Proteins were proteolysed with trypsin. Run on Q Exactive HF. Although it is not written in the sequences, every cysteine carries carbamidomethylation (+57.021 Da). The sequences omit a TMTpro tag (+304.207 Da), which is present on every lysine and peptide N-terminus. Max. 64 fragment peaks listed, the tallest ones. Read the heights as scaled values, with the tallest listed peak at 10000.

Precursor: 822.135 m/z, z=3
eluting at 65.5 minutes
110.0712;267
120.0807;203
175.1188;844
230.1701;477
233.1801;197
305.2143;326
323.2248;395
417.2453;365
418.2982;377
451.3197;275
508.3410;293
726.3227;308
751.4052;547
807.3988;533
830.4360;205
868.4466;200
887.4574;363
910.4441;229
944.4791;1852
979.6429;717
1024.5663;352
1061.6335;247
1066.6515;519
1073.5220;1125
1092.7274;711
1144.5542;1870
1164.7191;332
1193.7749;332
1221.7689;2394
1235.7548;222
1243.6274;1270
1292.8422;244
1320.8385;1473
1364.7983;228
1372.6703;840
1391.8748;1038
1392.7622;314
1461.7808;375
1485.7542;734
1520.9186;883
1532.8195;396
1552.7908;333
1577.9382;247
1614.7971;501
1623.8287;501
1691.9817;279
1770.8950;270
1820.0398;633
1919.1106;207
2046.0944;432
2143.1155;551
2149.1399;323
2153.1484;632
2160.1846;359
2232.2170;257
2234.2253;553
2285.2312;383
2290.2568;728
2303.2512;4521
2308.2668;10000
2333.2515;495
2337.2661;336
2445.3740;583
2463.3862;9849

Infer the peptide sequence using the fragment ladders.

The precursor sits at m/z 822.135 with charge 3+, so the neutral mass is 2463.383 Da.

y series, read from the C-terminus, starting from water plus a proton (19.018):
y1 175.1188: +156.1010 = R
y3 417.2453: +242.1265 = a gap that fits E + L/I (order open)
y 830.4360: +413.1907 = an open gap
y 887.4574: +57.0214 = G
y 944.4791: +57.0217 = G
y 1073.5220: +129.0429 = E
y 1144.5542: +71.0322 = A
y 1243.6274: +99.0732 = V
y 1372.6703: +129.0429 = E
y 1485.7542: +113.0839 = L/I
y 1614.7971: +129.0429 = E
From the end of the y ladder to the whole peptide (MH+): 849.59 = a gap that fits K(+304.21) + L/I, after taking off the terminal +304.21 (order open)

The b series is read from the N-terminus and starts from a proton (1.007):
b1 418.2982: +417.2909 = L/I with the terminal +304.21
b3 979.6429: +561.3447 = a gap that fits E + K(+304.21) (order open)
b4 1092.7274: +113.0845 = L/I
b5 1221.7689: +129.0415 = E
b6 1320.8385: +99.0696 = V
b7 1391.8748: +71.0363 = A
b8 1520.9186: +129.0438 = E
b9 1577.9382: +57.0196 = G
b 1691.9817: +114.0435 = maybe N, or G + G
b 1820.0398: +128.0581 = Q
b 1919.1106: +99.0708 = V

Joining the ladders at b 418.2982 and y 1614.7971: 432.30 = K(+304.21)
Joining the ladders at b 1691.9817 and y 830.4360: 57.02 = G
Joining the ladders at b 1919.1106 and y 417.2453: 129.04 = E

These singly charged ions give only part of the sequence: LKELEVAEGGGQVE[gap 242.1265]R. L is written for L/I.

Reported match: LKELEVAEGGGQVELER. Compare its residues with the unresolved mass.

LE weighs 242.127, for the gap of 242.1265.
Calculated mass 2463.383 Da; observed 2463.383 Da.

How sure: confident
Marked peaks: 175.1188 (y1) | 417.2453 (y3) | 830.4360 (y7) | 887.4574 (y8) | 944.4791 (y9) | 1073.5220 (y10) | 1144.5542 (y11) | 1243.6274 (y12) | 1372.6703 (y13) | 1485.7542 (y14) | 1614.7971 (y15) | 418.2982 (b1) | 979.6429 (b3) | 1092.7274 (b4) | 1221.7689 (b5) | 1320.8385 (b6) | 1391.8748 (b7) | 1520.9186 (b8) | 1577.9382 (b9) | 1691.9817 (b11) | 1820.0398 (b12) | 1919.1106 (b13) | 1193.7749 (a5) | 1292.8422 (a6) | 305.2143 (whole tag)